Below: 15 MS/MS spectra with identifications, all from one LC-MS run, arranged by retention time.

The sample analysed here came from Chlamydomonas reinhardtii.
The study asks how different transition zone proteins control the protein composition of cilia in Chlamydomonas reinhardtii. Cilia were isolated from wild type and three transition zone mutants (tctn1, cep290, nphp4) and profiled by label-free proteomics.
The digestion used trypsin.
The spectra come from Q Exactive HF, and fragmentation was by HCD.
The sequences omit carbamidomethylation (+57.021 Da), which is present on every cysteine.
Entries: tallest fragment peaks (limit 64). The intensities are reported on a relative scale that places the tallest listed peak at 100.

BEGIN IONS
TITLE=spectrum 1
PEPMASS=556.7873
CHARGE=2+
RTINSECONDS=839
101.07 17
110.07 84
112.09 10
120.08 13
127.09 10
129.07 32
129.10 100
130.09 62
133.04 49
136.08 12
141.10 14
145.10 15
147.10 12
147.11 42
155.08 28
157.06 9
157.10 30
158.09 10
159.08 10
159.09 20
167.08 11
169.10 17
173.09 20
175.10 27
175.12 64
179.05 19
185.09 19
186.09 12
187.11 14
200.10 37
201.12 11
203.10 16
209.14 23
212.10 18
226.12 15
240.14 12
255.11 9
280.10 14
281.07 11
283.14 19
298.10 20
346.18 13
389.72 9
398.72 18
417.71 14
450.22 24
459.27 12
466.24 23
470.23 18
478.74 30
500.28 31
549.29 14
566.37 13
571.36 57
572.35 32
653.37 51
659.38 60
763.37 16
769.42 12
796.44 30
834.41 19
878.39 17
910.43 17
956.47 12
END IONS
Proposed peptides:
* GVCHSLLGNR, very strong
Interpreted peaks: immonium H (110.07) | immonium R-NH3 (112.09) | a2 (129.10) | immonium C(cam) (133.04) | b2 (157.10) | y1-NH3 (158.09) | y1 (175.12) | y3 (346.18) | y7-H2O 2+ (389.72) | y7 2+ (398.72) | y4 (459.27) | y8-NH3 2+ (470.23) | y8 2+ (478.74) | y5 (572.35) | y6 (659.38) | y7 (796.44) | y8 (956.47)

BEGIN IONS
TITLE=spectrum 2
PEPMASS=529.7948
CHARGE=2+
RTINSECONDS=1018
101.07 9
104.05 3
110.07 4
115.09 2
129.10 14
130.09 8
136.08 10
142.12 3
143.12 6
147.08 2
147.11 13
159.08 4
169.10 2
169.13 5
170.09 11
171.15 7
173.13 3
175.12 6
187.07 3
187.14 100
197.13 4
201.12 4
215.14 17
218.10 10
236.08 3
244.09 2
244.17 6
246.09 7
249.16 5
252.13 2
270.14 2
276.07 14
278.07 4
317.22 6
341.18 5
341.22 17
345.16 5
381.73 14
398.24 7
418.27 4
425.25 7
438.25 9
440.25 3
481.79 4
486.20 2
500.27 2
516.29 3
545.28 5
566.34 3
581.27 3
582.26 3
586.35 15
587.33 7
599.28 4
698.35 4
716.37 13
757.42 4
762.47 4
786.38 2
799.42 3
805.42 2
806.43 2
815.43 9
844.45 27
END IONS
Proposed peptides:
* TLSGNPATAVK, very strong
Interpreted peaks: y1-H2O (129.10) | y1-NH3 (130.09) | y1 (147.11) | internal-PA (169.10) | internal-LS-CO (173.13) | a2 (187.14) | b2-H2O (197.13) | internal-LS (201.12) | b2 (215.14) | internal-PAT-H2O (252.13) | internal-PAT (270.14) | y3 (317.22) | b4-H2O (341.18) | y4 (418.27) | internal-PATAV (440.25) | y6 (586.35) | y8 (757.42) | y9 (844.45)
Further peaks fit a co-eluting peptide: NMVEAAAQAR/2 at m/z 530.76, with y1 (175.12) | b2 (246.09) | b3 (345.16) | y5 (516.29) | y6 (587.33) | y7 (716.37) | y8 (815.43)

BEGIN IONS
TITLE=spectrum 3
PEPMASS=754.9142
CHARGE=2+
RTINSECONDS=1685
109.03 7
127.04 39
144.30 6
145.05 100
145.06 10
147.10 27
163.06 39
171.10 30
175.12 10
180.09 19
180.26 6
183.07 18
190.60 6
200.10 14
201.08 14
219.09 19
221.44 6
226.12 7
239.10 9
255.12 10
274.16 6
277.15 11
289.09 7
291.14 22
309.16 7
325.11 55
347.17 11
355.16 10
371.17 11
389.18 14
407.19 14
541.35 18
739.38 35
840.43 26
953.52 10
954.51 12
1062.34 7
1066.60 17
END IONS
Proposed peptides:
* AQGSVLLTPSHATAR, strong
Interpreted peaks: y1 (175.12) | b2 (200.10) | y7 (739.38) | y8 (840.43) | y9 (953.52) | y10 (1066.60)

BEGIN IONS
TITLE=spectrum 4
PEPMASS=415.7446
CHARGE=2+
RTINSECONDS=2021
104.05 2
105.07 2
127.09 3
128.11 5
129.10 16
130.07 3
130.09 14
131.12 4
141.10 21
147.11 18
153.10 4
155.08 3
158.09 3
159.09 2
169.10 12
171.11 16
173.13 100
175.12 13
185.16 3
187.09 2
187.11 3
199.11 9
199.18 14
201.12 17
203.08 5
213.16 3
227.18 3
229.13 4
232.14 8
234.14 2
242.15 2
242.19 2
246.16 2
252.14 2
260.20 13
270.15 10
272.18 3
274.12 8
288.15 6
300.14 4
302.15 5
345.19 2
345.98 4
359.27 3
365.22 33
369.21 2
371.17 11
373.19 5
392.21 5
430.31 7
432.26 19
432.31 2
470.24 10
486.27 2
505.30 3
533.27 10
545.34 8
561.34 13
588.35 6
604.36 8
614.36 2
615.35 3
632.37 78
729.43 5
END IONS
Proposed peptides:
* TPAMAVLK, very strong
Interpreted peaks: immonium M (104.05) | y1-H2O (129.10) | y1-NH3 (130.09) | y1 (147.11) | a2 (171.11) | b2 (199.11) | a3 (242.15) | y2-H2O (242.19) | b3-H2O (252.14) | y2 (260.20) | b3 (270.15) | internal-AMA (274.12) | internal-PAM (300.14) | internal-MAV (302.15) | y3 (359.27) | y7 2+ (365.22) | internal-PAMA (371.17) | internal-AMAV (373.19) | y4 (430.31) | internal-PAMAV (470.24) | y5 (561.34) | y6-NH3 (615.35) | y6 (632.37) | y7 (729.43)

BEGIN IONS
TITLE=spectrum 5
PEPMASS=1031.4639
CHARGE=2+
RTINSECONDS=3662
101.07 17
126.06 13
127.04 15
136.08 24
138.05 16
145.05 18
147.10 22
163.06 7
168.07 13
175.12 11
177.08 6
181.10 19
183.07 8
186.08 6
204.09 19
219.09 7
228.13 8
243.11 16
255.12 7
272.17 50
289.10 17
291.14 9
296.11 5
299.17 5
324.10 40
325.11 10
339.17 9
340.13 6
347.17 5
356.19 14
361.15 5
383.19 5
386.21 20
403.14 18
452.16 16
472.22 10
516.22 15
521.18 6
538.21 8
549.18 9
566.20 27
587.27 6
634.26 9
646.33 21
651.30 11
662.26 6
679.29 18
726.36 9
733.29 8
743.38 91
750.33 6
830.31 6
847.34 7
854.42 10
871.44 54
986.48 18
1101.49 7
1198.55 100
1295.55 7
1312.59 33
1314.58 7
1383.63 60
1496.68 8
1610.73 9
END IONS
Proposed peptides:
* YCQNIANPDDQPPYNPR, very strong
Interpreted peaks: immonium Q (101.07) | immonium Y (136.08) | y1 (175.12) | internal-NI (228.13) | internal-QN (243.11) | y2 (272.17) | internal-CQ (289.10) | a2 (296.11) | internal-NIA (299.17) | b2 (324.10) | internal-QNI (356.19) | y3 (386.21) | internal-CQN (403.14) | b3 (452.16) | internal-PPYN (472.22) | internal-CQNI (516.22) | a4 (538.21) | b4-NH3 (549.18) | b4 (566.20) | y5 (646.33) | a5 (651.30) | b5-NH3 (662.26) | b5 (679.29) | y6-NH3 (726.36) | b6-NH3 (733.29) | y6 (743.38) | b6 (750.33) | b7-NH3 (847.34) | y7 (871.44) | y8 (986.48) | y9 (1101.49) | y10 (1198.55) | y11 (1312.59) | y12 (1383.63)

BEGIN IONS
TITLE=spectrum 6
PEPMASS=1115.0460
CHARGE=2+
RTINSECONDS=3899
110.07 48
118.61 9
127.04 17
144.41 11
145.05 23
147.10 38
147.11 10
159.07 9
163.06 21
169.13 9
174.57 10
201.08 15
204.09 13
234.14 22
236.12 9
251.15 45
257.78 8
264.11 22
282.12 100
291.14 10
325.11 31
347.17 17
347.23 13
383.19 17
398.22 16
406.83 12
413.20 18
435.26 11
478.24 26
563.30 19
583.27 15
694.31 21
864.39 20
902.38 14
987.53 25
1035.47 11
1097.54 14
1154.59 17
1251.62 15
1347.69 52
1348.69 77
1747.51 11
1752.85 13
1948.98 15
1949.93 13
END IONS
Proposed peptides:
* SGHPVTDSTPPGGGAGTATFSISK, strong
Interpreted peaks: immonium H (110.07) | y1 (147.11) | y2 (234.14) | b3-H2O (264.11) | b3 (282.12) | y3 (347.23) | internal-STPP (383.19) | internal-PVTD (413.20) | b5 (478.24) | b7 (694.31) | b9-H2O (864.39) | y15 (1347.69) | y15 isotope (1348.69)

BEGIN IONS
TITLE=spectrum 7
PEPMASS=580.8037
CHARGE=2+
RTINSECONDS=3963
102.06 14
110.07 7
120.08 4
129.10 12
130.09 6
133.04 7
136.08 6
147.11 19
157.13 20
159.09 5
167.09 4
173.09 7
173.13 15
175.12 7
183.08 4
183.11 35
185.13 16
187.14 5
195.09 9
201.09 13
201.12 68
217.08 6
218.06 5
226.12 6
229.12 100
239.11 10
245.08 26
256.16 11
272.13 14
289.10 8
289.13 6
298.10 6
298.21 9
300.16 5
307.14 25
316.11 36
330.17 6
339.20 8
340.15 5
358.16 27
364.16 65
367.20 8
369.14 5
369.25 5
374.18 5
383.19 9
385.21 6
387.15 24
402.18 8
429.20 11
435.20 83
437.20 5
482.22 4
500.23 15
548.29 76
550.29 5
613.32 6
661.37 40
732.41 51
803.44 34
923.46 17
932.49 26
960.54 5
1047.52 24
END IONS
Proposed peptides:
* LDEAAILAGCK, very strong
Interpreted peaks: immonium E (102.06) | y1-H2O (129.10) | y1-NH3 (130.09) | immonium C(cam) (133.04) | y1 (147.11) | internal-AI-CO (157.13) | internal-EA-CO (173.09) | internal-EA-H2O (183.08) | internal-AI (185.13) | internal-EA (201.09) | a2 (201.12) | internal-DE-CO (217.08) | internal-GC (218.06) | b2 (229.12) | internal-DE (245.08) | internal-AAI (256.16) | internal-EAA (272.13) | internal-AGC (289.10) | y2-H2O (289.13) | internal-DEA-H2O (298.10) | internal-AIL (298.21) | y2 (307.14) | internal-DEA (316.11) | a3 (330.17) | b3-H2O (340.15) | b3 (358.16) | y3 (364.16) | internal-AAIL (369.25) | internal-EAAI (385.21) | internal-DEAA (387.15) | internal-LAGC (402.18) | b4 (429.20) | y4 (435.20) | b5-H2O (482.22) | b5 (500.23) | y5 (548.29) | b6 (613.32) | y6 (661.37) | y7 (732.41) | y8 (803.44) | y9 (932.49) | y10 (1047.52)

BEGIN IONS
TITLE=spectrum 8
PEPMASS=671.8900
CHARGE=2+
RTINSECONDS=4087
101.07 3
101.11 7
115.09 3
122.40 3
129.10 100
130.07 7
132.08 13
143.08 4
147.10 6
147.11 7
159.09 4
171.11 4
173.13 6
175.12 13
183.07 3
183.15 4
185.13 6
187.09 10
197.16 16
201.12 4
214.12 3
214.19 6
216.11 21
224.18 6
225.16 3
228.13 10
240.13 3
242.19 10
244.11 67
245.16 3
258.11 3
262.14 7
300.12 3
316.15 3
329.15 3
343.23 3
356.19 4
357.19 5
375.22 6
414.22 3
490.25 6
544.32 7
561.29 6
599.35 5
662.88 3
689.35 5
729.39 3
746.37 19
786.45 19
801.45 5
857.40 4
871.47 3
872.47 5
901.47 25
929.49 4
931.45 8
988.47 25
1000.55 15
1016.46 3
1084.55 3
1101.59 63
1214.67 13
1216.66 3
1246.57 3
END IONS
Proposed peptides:
* KITVDLEQQLR, very strong
Interpreted peaks: immonium Q (101.07) | a1 (101.11) | y1 (175.12) | a2 (214.19) | b2-H2O (224.18) | b2-NH3 (225.16) | b2 (242.19) | internal-TVD (316.15) | b3 (343.23) | y4 (544.32) | prec-H2O 2+ (662.88) | y6 (786.45) | y7 (901.47) | y8 (1000.55) | y9 (1101.59) | y10 (1214.67)
Further peaks fit a co-eluting peptide: GWLGGQGGAADLDK/2 at m/z 672.83, with y1 (147.11) | b2 (244.11) | y2 (262.14) | y3 (375.22) | b4 (414.22) | y4 (490.25) | y5 (561.29) | y7 (689.35) | y8 (746.37) | y10 (931.45) | y11 (988.47)

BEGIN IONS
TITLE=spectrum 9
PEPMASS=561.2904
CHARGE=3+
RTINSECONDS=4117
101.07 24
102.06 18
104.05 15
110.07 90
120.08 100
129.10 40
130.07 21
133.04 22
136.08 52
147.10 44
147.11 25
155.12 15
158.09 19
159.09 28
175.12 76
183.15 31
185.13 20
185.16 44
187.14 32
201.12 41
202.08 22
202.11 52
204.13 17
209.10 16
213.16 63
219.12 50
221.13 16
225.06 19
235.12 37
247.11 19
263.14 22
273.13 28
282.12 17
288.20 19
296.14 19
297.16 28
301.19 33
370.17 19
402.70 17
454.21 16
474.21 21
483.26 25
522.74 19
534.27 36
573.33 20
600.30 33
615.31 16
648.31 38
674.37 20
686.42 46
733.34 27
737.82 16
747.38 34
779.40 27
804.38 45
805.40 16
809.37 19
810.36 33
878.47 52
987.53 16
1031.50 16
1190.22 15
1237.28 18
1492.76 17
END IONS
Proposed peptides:
* LPSGGAPAGAVAAAHFCK, strong
Interpreted peaks: immonium H (110.07) | immonium F (120.08) | y1-H2O (129.10) | immonium C(cam) (133.04) | y1 (147.11) | a2 (183.15) | internal-SGG (202.08) | y4 2+ (296.14) | internal-GAPA (297.16) | internal-PSGGA (370.17) | y7 2+ (402.70) | y3 (454.21) | b6 (483.26) | y12 2+ (600.30) | y6 (733.34) | b10 (779.40) | y7 (804.38) | b11 (878.47) | y10 (1031.50)

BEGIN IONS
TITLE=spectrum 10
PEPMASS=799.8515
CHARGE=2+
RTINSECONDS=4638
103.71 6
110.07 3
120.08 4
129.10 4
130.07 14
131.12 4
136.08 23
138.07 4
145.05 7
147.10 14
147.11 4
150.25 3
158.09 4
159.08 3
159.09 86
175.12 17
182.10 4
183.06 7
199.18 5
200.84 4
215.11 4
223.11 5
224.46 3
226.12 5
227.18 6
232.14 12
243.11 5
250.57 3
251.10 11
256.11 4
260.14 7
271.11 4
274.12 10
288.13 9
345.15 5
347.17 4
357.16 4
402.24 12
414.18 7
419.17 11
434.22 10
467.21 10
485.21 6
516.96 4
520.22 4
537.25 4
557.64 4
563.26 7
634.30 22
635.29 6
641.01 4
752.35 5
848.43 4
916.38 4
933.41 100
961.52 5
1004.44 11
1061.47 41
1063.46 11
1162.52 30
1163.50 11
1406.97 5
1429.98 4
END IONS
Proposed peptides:
* YSWTGAPSDAEAMGR, very strong
Interpreted peaks: immonium Y (136.08) | y1-NH3 (158.09) | immonium W (159.09) | y1 (175.12) | y2-NH3 (215.11) | a2 (223.11) | internal-GAP (226.12) | y2 (232.14) | b2 (251.10) | internal-SW-H2O (256.11) | internal-WT-CO (260.14) | internal-SW (274.12) | internal-WT (288.13) | internal-WTG (345.15) | b3-H2O (419.17) | y4 (434.22) | y9 2+ (467.21) | b4-H2O (520.22) | y5 (563.26) | y6 (634.30) | y9-NH3 (916.38) | y9 (933.41) | y10 (1004.44) | y11 (1061.47) | y12 (1162.52)

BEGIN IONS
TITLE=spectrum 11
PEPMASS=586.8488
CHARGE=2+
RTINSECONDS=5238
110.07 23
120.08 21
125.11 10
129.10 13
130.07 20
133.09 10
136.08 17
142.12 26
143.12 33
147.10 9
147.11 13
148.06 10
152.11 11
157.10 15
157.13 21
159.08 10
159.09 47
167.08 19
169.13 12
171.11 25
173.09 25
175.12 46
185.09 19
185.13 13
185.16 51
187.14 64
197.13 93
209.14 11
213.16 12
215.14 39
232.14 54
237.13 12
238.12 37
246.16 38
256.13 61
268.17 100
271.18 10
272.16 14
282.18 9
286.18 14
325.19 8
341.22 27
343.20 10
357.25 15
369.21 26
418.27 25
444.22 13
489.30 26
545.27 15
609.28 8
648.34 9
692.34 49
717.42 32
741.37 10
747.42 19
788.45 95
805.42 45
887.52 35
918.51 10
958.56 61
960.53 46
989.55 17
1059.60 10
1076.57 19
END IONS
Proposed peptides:
* LTAVAEVAGTLK, very strong
Interpreted peaks: y1-H2O (129.10) | y1 (147.11) | a2 (187.14) | b2-H2O (197.13) | b2 (215.14) | b3-H2O (268.17) | internal-TAV (272.16) | b3 (286.18) | internal-TAVA (343.20) | y4 (418.27) | y5 (489.30) | y7 (717.42) | y8 (788.45) | y9 (887.52) | y10 (958.56) | y11 (1059.60)

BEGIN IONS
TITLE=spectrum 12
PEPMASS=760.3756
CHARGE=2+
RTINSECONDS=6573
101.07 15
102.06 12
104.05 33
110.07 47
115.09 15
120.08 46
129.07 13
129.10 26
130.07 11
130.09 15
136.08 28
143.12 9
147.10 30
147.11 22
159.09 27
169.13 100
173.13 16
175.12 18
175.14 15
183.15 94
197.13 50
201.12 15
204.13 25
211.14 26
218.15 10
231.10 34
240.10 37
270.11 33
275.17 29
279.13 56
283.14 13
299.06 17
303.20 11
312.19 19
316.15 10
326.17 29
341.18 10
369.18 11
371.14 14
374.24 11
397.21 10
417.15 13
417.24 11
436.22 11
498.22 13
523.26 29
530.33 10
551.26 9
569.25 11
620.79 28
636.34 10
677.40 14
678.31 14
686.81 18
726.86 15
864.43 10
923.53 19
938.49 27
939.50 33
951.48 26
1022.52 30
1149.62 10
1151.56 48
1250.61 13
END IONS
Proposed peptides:
* GDPVEASDLISSMAK, strong
Interpreted peaks: immonium E (102.06) | immonium M (104.05) | y1-H2O (129.10) | y1-NH3 (130.09) | y1 (147.11) | y2-NH3 (201.12) | y2 (218.15) | b3 (270.11) | internal-SDL (316.15) | internal-PVE (326.17) | a4 (341.18) | b4 (369.18) | internal-PVEA (397.21) | y4 (436.22) | b5 (498.22) | y5 (523.26) | b6 (569.25) | y6 (636.34) | y9 (951.48) | y10 (1022.52) | y11 (1151.56)

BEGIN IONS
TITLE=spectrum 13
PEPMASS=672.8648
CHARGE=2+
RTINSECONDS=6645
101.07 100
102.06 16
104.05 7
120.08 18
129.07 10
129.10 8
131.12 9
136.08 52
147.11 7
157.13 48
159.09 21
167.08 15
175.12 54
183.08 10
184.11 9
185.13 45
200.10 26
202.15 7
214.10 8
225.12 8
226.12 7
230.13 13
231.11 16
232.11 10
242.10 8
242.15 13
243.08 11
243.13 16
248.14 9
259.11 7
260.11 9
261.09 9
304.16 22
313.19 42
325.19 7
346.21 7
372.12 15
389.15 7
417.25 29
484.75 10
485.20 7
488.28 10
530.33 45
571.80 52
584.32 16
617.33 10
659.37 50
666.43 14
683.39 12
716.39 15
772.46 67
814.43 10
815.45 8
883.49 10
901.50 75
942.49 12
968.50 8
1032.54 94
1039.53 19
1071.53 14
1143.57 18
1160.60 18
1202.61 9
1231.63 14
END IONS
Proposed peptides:
* LAQMELELIER, very strong
Interpreted peaks: immonium Q (101.07) | immonium E (102.06) | immonium M (104.05) | a2 (157.13) | y1 (175.12) | b2 (185.13) | internal-AQ (200.10) | internal-EL-H2O (225.12) | internal-QM-CO (232.11) | internal-ME-H2O (243.08) | internal-EL (243.13) | internal-QM (260.11) | internal-ME (261.09) | y2 (304.16) | b3 (313.19) | internal-QME (389.15) | y3 (417.25) | y4 (530.33) | y9-H2O 2+ (571.80) | y5 (659.37) | y6 (772.46) | y7-H2O (883.49) | y7 (901.50) | y8 (1032.54) | y9-NH3 (1143.57) | y9 (1160.60) | y10 (1231.63)

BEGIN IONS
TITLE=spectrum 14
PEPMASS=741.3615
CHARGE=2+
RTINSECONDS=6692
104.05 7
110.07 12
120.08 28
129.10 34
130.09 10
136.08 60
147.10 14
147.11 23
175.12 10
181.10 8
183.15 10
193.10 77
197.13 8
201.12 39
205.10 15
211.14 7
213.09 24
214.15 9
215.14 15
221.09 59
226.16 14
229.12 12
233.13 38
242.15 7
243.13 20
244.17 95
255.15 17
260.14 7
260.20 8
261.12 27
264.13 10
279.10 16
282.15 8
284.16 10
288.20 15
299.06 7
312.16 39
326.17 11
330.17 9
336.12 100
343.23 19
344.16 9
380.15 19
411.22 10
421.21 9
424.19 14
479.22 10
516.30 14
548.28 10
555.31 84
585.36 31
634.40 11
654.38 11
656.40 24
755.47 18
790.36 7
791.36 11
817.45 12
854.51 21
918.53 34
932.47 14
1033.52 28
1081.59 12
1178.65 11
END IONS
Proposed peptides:
* GYDITDYVPDVPK, very strong
Interpreted peaks: y1-H2O (129.10) | y1-NH3 (130.09) | immonium Y (136.08) | y1 (147.11) | a2 (193.10) | internal-VP (197.13) | internal-DI-CO (201.12) | internal-PD (213.09) | internal-IT (215.14) | b2 (221.09) | y2-H2O (226.16) | internal-DI (229.12) | y2 (244.17) | internal-YD (279.10) | internal-VPD (312.16) | internal-DIT (330.17) | b3 (336.12) | y3 (343.23) | internal-TDY (380.15) | internal-VPDV (411.22) | internal-TDYV (479.22) | y5 (555.31) | y6 (654.38) | y7 (817.45) | y8 (932.47) | y9 (1033.52)

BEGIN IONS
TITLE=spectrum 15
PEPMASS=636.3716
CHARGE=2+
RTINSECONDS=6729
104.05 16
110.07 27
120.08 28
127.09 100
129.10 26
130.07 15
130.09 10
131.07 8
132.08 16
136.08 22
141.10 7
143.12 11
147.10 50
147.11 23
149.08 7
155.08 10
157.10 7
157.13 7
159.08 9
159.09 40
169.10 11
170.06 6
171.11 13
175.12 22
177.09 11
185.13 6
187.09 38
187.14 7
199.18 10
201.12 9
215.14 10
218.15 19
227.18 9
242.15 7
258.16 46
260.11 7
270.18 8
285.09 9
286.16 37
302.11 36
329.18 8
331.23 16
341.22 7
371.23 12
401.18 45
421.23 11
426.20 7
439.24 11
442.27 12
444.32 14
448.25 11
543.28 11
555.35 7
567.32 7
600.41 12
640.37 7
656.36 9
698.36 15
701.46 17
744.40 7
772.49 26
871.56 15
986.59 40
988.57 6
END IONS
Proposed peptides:
* VWDVATGVLIAK, very strong
Interpreted peaks: y1-H2O (129.10) | y1-NH3 (130.09) | y1 (147.11) | immonium W (159.09) | y2-NH3 (201.12) | y2 (218.15) | a2 (258.16) | internal-GVL (270.18) | b2 (286.16) | internal-VATG (329.18) | y3 (331.23) | internal-TGVL (371.23) | b3 (401.18) | y4 (444.32) | y6 (600.41) | y7 (701.46) | y8 (772.49) | y9 (871.56) | y10 (986.59)